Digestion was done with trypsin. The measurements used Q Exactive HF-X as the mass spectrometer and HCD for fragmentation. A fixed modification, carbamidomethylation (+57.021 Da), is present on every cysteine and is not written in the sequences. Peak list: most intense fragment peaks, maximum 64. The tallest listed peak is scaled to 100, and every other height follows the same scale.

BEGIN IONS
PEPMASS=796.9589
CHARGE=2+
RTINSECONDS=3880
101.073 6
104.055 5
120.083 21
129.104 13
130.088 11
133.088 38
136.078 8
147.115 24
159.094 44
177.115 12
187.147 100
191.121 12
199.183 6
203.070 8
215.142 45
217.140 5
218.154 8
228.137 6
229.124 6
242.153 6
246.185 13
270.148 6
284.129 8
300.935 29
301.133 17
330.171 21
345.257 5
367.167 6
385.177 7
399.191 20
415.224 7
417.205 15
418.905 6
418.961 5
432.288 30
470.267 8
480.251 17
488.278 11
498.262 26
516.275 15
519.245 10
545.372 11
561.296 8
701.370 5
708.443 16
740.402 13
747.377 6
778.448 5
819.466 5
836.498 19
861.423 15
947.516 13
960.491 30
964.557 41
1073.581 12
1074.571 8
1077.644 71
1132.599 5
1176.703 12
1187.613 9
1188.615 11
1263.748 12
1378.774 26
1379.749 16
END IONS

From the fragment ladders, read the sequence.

At charge 2+, a precursor m/z of 796.9589 gives a neutral mass of 1591.903 Da.

We read the y series from the C-terminus, starting from water plus a proton (19.018):
y1 147.115: +128.097 = K
y2 246.185: +99.070 = V
y3 345.257: +99.072 = V
y4 432.288: +87.031 = S
y5 545.372: +113.084 = L/I
y6 708.443: +163.071 = Y
y7 836.498: +128.055 = Q
y8 964.557: +128.059 = Q
y9 1077.644: +113.087 = L/I
y10 1176.703: +99.059 = V
y11 1263.748: +87.045 = S
y12 1378.774: +115.026 = D
Step from the final y ion to the whole peptide (MH+): 214.14 = a gap that fits L/I + T (order open)

b series read N-terminus first; origin at a proton (1.007):
b2 215.142: +214.135 = a gap that fits L/I + T (order open)
b3 330.171: +115.029 = D
b4 417.205: +87.034 = S
b5 516.275: +99.070 = V

Sequence with mass gaps: (214.135 Da)DSVLQQYLSVVK. I and L are not distinguished.

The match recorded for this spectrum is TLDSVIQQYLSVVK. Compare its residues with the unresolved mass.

The gap of 214.135 is TL, calculated 214.132.
The peptide's calculated mass is 1591.882 Da.

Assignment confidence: very strong
Annotation:
| m/z | ion |
|---|---|
| 187.147 | a2 |
| 1077.644 | y9 |
| 215.142 | b2 |
| 964.557 | y8 |
| 432.288 | y4 |
| 1378.774 | y12 |
| 498.262 | b5-18 |
| 147.115 | y1 |
| 330.171 | b3 |
| 399.191 | b4-18 |
| 836.498 | y7 |
| 708.443 | y6 |
| 516.275 | b5 |
| 417.205 | b4 |
| 246.185 | y2 |
| 129.104 | y1-18 |
| 1176.703 | y10 |
| 1263.748 | y11 |
| 545.372 | y5 |
| 130.088 | y1-17 |
| 488.278 | a5 |
| 136.078 | imm(Y) |
| 203.070 | int. DS |
| 415.224 | int. LDSV |
| 229.124 | int. LD |
| 101.073 | imm(Q) |
| 242.153 | int. IQ |
| 345.257 | y3 |
| 819.466 | y7-17 |